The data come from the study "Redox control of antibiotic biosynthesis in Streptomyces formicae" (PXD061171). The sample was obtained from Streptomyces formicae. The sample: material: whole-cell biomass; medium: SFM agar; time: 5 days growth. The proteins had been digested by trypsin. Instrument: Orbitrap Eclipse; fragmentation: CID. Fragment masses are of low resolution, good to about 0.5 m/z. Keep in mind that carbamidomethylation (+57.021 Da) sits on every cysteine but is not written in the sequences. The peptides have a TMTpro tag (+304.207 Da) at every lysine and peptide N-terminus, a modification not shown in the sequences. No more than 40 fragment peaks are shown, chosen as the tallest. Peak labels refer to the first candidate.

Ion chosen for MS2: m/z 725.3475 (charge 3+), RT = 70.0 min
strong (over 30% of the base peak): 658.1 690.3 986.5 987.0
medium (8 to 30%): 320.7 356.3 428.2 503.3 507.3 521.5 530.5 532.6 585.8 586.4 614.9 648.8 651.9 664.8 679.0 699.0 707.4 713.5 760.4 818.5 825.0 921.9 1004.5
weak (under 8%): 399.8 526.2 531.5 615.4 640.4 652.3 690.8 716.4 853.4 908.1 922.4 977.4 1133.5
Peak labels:
mz,ion
526.2,y5
818.5,y7
1004.5,y8
1133.5,y9
503.3,b2
640.4,b3
320.7,b3(2+)
356.3,b4(2+)
399.8,b5(2+)
428.2,b6(2+)
521.5,b7(2+)
585.8,b8(2+)
679.0,b9(2+)
760.4,b10(2+)
825.0,b11(2+)
853.4,b12(2+)
921.9,b13(2+)
986.5,b14(2+)
658.1,b14(3+)
977.4,b14-H2O(2+)
Likeliest peptide: VVHASGWEWYEGHEPS
Estimated confidence: high, 99%
Modified residues: only the fixed ones
Theoretical neutral mass: 2173.0190 Da
Bonds covered: 13 of 15
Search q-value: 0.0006
From protein: Universal stress protein family (KY5_7544c, A0A291QLY5)